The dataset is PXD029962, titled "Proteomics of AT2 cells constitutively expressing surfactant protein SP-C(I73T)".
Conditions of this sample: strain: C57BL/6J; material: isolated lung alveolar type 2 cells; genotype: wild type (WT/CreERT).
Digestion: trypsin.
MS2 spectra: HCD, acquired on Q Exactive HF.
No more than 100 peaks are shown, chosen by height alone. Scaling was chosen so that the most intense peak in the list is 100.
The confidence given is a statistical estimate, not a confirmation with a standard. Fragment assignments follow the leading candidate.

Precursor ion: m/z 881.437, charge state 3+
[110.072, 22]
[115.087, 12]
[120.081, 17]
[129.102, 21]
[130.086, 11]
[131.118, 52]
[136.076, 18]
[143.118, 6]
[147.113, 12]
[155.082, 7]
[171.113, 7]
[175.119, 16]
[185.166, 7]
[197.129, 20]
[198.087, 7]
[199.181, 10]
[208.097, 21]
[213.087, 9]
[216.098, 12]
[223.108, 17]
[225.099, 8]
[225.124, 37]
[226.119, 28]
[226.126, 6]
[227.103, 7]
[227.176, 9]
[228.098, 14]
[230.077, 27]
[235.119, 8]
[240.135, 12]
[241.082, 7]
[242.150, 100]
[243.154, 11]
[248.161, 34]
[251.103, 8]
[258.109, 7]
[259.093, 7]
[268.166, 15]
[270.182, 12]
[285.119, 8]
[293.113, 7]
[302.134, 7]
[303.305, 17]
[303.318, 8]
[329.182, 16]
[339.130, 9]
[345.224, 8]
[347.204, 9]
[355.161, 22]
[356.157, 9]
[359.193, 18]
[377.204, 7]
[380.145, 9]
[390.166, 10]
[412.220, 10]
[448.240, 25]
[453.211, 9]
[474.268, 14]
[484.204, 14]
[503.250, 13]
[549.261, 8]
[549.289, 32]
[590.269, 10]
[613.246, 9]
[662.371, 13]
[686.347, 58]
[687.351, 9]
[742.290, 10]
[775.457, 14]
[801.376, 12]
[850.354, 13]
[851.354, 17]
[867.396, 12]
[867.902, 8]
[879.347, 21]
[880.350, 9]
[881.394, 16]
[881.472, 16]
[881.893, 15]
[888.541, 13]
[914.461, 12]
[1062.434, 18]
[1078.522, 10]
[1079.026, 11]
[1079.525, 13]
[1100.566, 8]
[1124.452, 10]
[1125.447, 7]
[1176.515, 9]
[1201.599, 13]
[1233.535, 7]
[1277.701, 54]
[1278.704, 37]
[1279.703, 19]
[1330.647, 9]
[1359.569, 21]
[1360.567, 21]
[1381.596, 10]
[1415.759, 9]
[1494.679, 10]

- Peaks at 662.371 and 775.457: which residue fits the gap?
  The distance between the peaks is 113.086, which fits the residue mass of leucine or isoleucine (L/I), 113.084.

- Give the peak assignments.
  immonium H = 110.07; y1-H2O = 129.10; y1-NH3 = 130.09; immonium Y = 136.08; y1 = 147.11; b2-NH3 = 225.12; b2-NH3 13C = 226.13; b2 = 242.15; b2 13C = 243.15; y2 = 248.16; int. TAE = 302.13; b3 = 329.18; int. PQE = 355.16; y3-H2O = 359.19; y3 = 377.20; int. PYE = 390.17; y4 = 448.24; int. PQEE = 484.20; int. PYEL = 503.25; y5 = 549.29; int. PQEEE = 613.25; y6 = 662.37; int. PQEEEE = 742.29; y7 = 775.46; y8 = 888.54; y18^2+ = 1078.52; y18^2+ 13C = 1079.03; y18^2+ 13C2 = 1079.53; y11 = 1277.70; y11 13C = 1278.70; y11 13C2 = 1279.70

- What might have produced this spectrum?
  IQSSAPQEEEEHPYELLLTAETK
Reliability: near certain, 99%
Likely interfering peptide: DNFWEMGDTGPC(+57.02)GPC(+57.02)SEIHYDR, charge 3, m/z 881.69; its peaks: y1 = 175.12; b2 = 230.08; y3 = 453.21; y4 = 590.27; y9 = 1176.52; y10 = 1233.54